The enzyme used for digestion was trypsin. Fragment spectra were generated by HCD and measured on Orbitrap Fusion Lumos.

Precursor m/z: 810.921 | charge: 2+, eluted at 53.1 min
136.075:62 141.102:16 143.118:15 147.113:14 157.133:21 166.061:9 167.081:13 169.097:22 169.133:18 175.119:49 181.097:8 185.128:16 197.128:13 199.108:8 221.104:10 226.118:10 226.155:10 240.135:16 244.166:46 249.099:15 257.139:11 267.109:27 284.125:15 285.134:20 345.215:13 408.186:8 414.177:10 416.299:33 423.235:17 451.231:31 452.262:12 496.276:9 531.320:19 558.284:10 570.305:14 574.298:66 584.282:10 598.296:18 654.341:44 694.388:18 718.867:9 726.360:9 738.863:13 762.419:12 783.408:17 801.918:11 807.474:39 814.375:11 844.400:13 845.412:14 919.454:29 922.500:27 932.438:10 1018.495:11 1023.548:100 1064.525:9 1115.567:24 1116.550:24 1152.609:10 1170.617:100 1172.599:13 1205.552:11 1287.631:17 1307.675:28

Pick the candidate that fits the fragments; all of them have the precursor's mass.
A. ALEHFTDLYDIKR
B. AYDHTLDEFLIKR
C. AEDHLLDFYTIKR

Best fit: A
Count of matched b and y ions: 16 for A, 3 for B and 3 for C.

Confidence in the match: very strong, 99%
Annotated peaks: 1023.55 [y8], 1170.62 [y9], 136.08 [Imm-Y], 175.12 [y1], 654.34 [y10^2+], 807.47 [y6], 416.30 [y3], 451.23 [b4], 1307.68 [y10], 922.50 [y7], 267.11 [EH internal], 157.13 [a2], 285.13 [HF internal], 531.32 [y4], 694.39 [y5], 598.30 [b5], 423.24 [a4], 185.13 [b2], 249.10 [EH-H2O internal], 570.31 [a5], 257.14 [HF-CO internal], 801.92 [p-H2O^2+], 814.38 [b7], 1205.55 [b10], 414.18 [EHF internal], 1152.61 [y9-H2O], 718.87 [y11^2+]